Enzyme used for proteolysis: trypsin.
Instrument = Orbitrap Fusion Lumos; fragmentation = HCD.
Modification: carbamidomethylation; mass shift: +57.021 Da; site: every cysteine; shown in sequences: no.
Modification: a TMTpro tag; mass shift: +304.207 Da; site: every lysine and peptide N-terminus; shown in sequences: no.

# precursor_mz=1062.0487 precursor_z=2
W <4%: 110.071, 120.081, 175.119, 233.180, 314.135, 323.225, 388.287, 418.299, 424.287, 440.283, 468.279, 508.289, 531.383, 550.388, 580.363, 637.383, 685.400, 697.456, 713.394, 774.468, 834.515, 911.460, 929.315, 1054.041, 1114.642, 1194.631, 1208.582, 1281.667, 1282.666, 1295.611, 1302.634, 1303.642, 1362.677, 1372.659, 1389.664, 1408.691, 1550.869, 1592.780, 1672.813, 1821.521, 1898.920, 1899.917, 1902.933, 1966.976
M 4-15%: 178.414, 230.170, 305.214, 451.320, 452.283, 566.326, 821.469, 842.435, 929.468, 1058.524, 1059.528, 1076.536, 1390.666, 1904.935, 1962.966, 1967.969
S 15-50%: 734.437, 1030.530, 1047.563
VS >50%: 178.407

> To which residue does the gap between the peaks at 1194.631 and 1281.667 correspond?
The step is 87.036; serine (S) has residue mass 87.032 and matches it.

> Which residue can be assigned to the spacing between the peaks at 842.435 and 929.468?
Gap 87.033: serine (S), residue mass 87.032.

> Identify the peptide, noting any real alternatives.
* FNFESFPESPGEK (99%)

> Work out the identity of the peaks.
mz,ion
451.320,y1
580.363,y2
637.383,y3
734.437,y4
821.469,y5
1047.563,y7
1194.631,y8
1281.667,y9
452.283,b1
566.326,b2
713.394,b3
842.435,b4
929.468,b5
1076.536,b6
1302.634,b8
1389.664,b9
1030.530,y7-NH3
911.460,b5-H2O
1058.524,b6-H2O
424.287,a1
685.400,a3
314.135,internal PES
120.081,Imm-F
305.214,cleaved tag
1059.528,b6-H2O 13C
1282.666,y9 13C
1303.642,b8 13C